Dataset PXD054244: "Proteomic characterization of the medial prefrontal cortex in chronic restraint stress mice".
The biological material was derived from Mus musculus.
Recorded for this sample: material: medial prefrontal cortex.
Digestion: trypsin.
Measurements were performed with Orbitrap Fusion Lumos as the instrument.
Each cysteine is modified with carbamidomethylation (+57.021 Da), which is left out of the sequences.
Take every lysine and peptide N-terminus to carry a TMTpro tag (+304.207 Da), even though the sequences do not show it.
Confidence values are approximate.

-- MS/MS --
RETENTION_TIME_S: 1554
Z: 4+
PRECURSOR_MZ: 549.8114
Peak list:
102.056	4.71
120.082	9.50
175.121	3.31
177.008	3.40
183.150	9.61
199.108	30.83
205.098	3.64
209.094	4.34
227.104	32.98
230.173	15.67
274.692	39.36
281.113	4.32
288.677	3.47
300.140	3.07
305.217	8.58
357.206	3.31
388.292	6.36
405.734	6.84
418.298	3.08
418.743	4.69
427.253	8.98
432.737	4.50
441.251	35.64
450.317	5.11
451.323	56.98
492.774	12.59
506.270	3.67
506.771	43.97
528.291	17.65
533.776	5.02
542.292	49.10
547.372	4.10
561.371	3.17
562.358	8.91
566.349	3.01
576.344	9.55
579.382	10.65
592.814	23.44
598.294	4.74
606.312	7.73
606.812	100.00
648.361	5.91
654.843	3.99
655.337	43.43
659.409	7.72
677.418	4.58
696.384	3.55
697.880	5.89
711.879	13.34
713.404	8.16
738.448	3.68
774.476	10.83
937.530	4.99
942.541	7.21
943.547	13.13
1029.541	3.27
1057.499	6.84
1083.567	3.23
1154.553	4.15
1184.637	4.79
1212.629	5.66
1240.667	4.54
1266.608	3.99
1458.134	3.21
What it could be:
#1 RDHPAMAEPLPEPK - secure
Formula: C85[13C]14H160N22[15N]4O27S
Mass error: +6.7 ppm
Intensity explained: 69%
Bond coverage: 12 of 13
Source protein: Ras/Rap GTPase-activating protein SynGAP (Syngap1, F6SEU4)
Position in protein: 1272-1285
Order taken from the database: R1-D2
Fragment annotation: 451.323: y(1), 274.692: y(2)^2+, 677.418: y(3), 774.476: y(4), 576.344: b(2), 288.677: b(2)^2+, 713.404: b(3), 357.206: b(3)^2+, 405.734: b(4)^2+, 441.251: b(5)^2+, 506.771: b(6)^2+, 1083.567: b(7), 542.292: b(7)^2+, 1212.629: b(8), 606.812: b(8)^2+, 655.337: b(9)^2+, 711.879: b(10)^2+, 659.409: y(3)-18, 696.384: b(3)-17, 432.737: b(5)-17^2+, 533.776: b(7)-17^2+, 598.294: b(8)-17^2+, 199.108: int EP-28, 209.094: int EP-18, 227.104: int EP, 300.140: int PAM, 102.056: imm. E, 305.217: tag ion